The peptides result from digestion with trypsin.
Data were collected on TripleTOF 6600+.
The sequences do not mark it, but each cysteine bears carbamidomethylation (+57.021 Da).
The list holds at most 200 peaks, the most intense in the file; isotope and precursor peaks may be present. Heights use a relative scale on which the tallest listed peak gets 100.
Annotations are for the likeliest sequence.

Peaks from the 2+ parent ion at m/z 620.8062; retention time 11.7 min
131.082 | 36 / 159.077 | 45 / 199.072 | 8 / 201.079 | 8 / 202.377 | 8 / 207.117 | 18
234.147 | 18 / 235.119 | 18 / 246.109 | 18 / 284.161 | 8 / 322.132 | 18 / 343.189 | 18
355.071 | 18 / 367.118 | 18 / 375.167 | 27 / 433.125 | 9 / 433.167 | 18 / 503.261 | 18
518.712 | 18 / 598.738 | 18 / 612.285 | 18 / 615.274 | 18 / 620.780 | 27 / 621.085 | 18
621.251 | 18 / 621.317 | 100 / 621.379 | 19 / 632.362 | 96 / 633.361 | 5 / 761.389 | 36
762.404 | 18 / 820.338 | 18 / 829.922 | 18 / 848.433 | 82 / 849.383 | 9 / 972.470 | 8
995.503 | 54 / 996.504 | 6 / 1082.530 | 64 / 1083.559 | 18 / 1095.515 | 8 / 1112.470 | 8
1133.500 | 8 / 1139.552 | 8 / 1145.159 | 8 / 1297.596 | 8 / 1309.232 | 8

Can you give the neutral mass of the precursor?
1239.598 Da, which is the difference m/z − 1.00728 multiplied by 2.

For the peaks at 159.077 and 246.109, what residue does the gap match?
They sit 87.032 apart, and that matches serine (S) (residue mass 87.032).

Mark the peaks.
234.147 → y2+ +SK
632.362 → y6+
761.389 → y7+ +E
848.433 → y8+ +S
995.503 → y9+ +F
1082.530 → y10+ +S
159.077 → b2+ +SA
246.109 → b3+ +S
375.167 → b4-H2O+
131.082 → a2+
612.285 → precursor-NH3++
633.361 → y6+ M+1
996.504 → y9+ M+1

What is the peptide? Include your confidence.
1. SASFSEPSTISK [0.99]

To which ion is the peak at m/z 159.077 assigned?
The annotation at m/z 159.077 is b2+, which stands for the first 2 residues (SA), charge 1+.